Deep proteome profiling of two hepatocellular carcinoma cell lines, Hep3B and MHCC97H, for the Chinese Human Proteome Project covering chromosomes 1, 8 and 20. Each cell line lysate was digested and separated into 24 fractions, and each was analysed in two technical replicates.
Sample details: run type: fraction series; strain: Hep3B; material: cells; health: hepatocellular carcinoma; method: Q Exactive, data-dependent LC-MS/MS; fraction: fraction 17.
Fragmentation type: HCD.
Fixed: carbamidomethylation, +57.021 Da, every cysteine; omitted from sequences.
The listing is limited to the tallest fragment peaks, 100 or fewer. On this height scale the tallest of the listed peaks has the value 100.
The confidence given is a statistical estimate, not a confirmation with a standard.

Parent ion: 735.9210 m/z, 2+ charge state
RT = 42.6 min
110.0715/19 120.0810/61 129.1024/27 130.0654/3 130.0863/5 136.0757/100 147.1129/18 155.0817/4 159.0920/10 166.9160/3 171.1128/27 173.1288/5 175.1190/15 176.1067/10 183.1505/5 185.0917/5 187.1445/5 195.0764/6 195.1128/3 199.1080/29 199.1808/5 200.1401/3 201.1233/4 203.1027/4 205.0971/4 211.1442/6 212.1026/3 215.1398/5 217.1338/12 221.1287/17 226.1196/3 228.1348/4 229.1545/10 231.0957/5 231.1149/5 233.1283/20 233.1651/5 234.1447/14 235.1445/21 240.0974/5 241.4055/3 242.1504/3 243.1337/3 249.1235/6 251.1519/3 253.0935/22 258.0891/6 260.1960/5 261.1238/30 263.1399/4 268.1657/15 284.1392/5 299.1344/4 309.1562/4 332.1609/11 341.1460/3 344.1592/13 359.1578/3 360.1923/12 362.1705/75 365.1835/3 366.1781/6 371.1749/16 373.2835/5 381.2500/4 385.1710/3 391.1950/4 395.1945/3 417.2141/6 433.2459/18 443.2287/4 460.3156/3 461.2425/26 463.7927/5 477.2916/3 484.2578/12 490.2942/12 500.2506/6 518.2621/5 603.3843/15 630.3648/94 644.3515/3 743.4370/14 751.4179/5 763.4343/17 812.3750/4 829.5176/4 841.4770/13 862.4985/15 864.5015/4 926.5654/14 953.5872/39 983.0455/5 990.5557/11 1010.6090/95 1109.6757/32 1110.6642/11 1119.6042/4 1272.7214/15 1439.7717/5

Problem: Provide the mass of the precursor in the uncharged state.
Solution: Using (m/z − 1.00728) × 2, the mass is 1469.827 Da.

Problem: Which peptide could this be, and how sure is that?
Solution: TPYVGPIIPCILK
Certainty: 0.99

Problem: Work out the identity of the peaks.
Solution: 147.1129 y1 | 260.1960 y2 | 373.2835 y3 | 630.3648 y5 | 953.5872 y8 | 477.2916 y8^2 | 1010.6090 y9 | 1109.6757 y10 | 199.1080 b2 | 362.1705 b3 | 461.2425 b4 | 518.2621 b5 | 841.4770 b8 | 129.1024 y1-H2O | 130.0863 y1-NH3 | 344.1592 b3-H2O | 443.2287 b4-H2O | 500.2506 b5-H2O | 171.1128 a2 | 433.2459 a4 | 155.0817 int. GP | 183.1505 int. PI-CO | 211.1442 int. PI | 233.1283 int. PY-CO | 235.1445 int. YV-CO | 258.0891 int. PC | 261.1238 int. PY | 263.1399 int. YV | 268.1657 int. GPI | 360.1923 int. PYV | 371.1749 int. IPC | 381.2500 int. GPII | 417.2141 int. PYVG | 484.2578 int. IIPC | 136.0757 imm Y

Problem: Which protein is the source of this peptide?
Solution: Stalled ribosome sensor GCN1 (GCN1, Q92616), residues 1772 to 1784.

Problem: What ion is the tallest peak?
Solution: m/z 136.0757, ion imm Y, the immonium ion of tyrosine.